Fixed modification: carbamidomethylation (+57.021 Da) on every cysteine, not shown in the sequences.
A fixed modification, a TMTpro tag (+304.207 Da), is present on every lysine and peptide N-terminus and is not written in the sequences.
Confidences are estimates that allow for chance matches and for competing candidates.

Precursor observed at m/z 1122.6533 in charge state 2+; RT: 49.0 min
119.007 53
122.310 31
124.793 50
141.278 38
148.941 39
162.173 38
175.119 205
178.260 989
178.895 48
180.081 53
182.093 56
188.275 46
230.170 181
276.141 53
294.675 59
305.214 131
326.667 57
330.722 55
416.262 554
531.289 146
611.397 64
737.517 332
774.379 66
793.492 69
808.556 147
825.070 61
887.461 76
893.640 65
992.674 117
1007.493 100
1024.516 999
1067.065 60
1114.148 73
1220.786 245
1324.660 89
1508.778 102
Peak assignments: y1 175.12 | whole tag 305.21 | y3 416.26 | y4 531.29 | b1 737.52 | y6 774.38 | b2 808.56 | y7 887.46 | a3 893.64 | b4 992.67 | y8-NH3 1007.49 | y8 1024.52 | prec-NH3 2+ 1114.15 | b6 1220.79
First choice: KALAIDHLNEDQLR, probability 0.99
Modified residues: only the fixed ones | Elemental formula: C86[13C]14H168N24[15N]4O29 | Calculated mass: 2243.2883 Da | Error: +1.7 ppm | Cleavages seen: 9 of 13 | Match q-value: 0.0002 | Protein: Troponin T, cardiac muscle (Tnnt2, P50752) | Measured neutral mass: 2243.292 Da | Residues the ladder does not order: L3-A4, I5-D6, N9-E10, Q12-L13

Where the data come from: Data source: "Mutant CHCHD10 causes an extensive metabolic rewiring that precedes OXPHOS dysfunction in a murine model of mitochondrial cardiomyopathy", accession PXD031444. Sample: Mus musculus. Sample details: material: heart. Cleavage enzyme: trypsin. Spectra from Orbitrap Fusion Lumos, fragmentation method HCD.